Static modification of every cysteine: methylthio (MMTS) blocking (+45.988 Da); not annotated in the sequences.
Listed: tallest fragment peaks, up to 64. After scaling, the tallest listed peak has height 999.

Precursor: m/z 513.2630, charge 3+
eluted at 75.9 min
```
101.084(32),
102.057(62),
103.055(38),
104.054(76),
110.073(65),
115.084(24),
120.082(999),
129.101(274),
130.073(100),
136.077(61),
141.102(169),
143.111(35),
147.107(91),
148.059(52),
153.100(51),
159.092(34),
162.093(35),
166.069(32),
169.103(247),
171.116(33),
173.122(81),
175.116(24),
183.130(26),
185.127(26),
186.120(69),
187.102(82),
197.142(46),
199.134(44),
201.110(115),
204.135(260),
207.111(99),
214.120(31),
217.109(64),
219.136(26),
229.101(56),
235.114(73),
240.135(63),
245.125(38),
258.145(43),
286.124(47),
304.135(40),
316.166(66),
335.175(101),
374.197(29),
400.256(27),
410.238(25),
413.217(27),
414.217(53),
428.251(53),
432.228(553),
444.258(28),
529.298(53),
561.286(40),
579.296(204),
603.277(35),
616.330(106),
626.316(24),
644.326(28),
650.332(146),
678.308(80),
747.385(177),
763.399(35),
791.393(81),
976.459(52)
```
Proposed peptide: FSEKEGLPAFPMGK (99%)
Precursor mass error: +1.6 ppm
Explained intensity: 60%
Bond coverage: 7 of 13
Stretches of unproven order: F1-G6, G13-K14
Interpreted peaks: immonium M at 104.054 | immonium F at 120.082 | y1-H2O at 129.101 | y2 at 204.135 | a2 at 207.111 | int. PM at 229.101 | int. EK-H2O at 240.135 | int. EK at 258.145 | int. PMG at 286.124 | int. PAF at 316.166 | y3 at 335.175 | y7++ at 374.197 | int. PAFP at 413.217 | y4-H2O at 414.217 | int. KEGL at 428.251 | y4 at 432.228 | y5 at 579.296 | b5-H2O at 603.277 | y6 at 650.332 | b6 at 678.308 | y7 at 747.385 | a7 at 763.399 | b7 at 791.393

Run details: The sample is from Solanum tuberosum. The study compares tuber proteomes of potato cultivars and diploid Solanum hybrid clones that are highly resistant or susceptible to the soft-rot bacterium Dickeya solani. Tubers were wounded and inoculated with bacteria, mock-inoculated with water, or left intact, and sampled 8 hours later for label-free proteomics. The sample: material: tuber tissue. Digestion of the proteins employed trypsin. Spectra were acquired on Q Exactive.